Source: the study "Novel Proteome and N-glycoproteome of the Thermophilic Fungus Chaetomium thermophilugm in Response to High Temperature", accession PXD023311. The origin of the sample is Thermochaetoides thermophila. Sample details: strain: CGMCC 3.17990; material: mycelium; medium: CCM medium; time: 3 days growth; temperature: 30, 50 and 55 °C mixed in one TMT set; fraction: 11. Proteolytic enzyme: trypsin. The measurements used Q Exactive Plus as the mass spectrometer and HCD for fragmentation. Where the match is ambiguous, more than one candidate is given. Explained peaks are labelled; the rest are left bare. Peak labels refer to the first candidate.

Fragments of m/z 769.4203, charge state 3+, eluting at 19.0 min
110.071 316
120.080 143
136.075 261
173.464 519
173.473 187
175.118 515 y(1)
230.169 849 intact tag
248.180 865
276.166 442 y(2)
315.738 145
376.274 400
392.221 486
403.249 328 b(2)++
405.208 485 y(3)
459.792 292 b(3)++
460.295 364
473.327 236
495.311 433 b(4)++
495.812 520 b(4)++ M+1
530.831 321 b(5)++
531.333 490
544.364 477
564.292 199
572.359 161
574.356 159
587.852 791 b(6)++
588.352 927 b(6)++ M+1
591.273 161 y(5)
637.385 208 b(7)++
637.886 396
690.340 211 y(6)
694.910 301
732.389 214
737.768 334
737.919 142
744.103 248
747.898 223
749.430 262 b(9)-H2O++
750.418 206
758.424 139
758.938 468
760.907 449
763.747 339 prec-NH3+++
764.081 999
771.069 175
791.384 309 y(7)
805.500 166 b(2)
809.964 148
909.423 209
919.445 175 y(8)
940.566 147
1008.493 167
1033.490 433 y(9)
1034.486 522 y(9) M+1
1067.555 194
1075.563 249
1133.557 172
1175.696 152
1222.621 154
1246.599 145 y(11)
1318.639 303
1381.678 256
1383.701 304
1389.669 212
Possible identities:
  [TMT6plex]-K[TMT6plex]W[Dioxidation]LAANVNQTVADETR: 0.90
Share of listed intensity explained: 42%
Cleavages seen: 13 of 15
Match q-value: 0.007
From protein: Triosephosphate isomerase (CTHT_0025650, G0S613)
Position in protein: 192-207
Precursor neutral mass: 2305.239 Da
Order taken from the database: K1-W2, A12-D13